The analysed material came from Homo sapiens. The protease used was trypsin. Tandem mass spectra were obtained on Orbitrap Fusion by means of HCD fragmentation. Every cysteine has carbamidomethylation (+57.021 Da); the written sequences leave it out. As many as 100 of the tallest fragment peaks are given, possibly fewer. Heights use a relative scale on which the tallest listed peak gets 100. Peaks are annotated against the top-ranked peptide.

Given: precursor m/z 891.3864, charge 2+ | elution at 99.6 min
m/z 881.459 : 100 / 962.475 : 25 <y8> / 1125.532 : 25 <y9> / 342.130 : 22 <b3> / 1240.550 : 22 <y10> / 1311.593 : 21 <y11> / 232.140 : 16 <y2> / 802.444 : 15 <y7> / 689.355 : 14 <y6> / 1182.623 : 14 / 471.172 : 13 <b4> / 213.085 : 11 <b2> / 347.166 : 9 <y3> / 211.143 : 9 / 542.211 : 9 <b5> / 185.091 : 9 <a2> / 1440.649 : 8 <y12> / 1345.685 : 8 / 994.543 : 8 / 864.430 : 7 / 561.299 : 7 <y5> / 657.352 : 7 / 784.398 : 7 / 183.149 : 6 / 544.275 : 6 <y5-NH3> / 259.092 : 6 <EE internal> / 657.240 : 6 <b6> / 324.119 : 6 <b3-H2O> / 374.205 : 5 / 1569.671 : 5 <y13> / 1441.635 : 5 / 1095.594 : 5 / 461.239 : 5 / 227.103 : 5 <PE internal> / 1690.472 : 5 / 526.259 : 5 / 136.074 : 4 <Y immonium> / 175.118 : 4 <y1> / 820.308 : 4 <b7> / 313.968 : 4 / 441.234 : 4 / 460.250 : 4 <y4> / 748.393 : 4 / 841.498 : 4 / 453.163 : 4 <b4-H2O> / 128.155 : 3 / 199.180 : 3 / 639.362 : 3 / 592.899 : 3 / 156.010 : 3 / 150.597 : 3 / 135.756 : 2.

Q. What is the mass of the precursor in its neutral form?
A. That works out to 1780.758 Da: (m/z − 1.00728) × 2.

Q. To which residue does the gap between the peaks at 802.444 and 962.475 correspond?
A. The peaks are 160.031 apart, matching cysteine (C) with carbamidomethylation with residue mass 160.031.

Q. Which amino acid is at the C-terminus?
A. Arginine (R)

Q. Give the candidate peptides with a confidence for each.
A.
#1 DPEEADYCIQTLDGR, 0.99

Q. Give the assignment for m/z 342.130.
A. That's b3 at m/z 342.130, in other words the first 3 residues (DPE), charge 1+.

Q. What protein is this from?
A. 17S U2 SnRNP complex component HTATSF1 (HTATSF1, O43719), residues 321 to 335.

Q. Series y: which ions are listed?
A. y1, y2, y3, y4, y5, y6, y7, y8, y9, y10, y11, y12 and y13.

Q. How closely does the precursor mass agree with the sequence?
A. m/z calculated: 891.3860. Resulting error: +0.5 ppm.